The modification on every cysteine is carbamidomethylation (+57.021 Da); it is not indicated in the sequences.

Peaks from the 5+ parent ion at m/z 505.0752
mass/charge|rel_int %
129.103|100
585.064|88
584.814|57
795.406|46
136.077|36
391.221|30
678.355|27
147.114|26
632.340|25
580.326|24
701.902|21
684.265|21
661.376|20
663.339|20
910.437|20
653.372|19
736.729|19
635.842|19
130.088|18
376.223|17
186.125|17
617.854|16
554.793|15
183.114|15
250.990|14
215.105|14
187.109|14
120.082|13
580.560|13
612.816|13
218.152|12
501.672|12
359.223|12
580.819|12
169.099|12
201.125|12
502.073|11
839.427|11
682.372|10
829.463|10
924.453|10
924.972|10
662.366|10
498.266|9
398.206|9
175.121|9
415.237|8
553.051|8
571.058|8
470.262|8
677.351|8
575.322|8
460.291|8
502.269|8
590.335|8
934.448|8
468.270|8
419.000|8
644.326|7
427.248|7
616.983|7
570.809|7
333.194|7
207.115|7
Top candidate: GKGAYQDRDKPAQIRFSNISAAK
P(correct): 90%
Modified residues: none | Chemical formula: C109H177N35O34 | Monoisotopic mass: 2520.3197 Da | Cleavages seen: 10 of 22 | Stretches of unproven order: G1-K2, G3-A4, Q6-K10, Q13-N18, S20-A21
What each peak is: 120.082 [imm. F] | 129.103 [y1-18] | 130.088 [y1-17] | 136.077 [imm. Y] | 147.114 [y1] | 169.099 [b2-17] | 186.125 [b2] | 201.125 [y2-17] | 218.152 [y2] | 376.223 [y4] | 468.270 [y13^3] | 501.672 [p-17^5] | 617.854 [y11^2] | 644.326 [b12^2] | 653.372 [y12^2] | 678.355 [b18^3] | 682.372 [y18^3] | 701.902 [y13^2] | 736.729 [y19^3]

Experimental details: organism=Homo sapiens. Proteolysis was carried out with trypsin. Acquired with HCD fragmentation.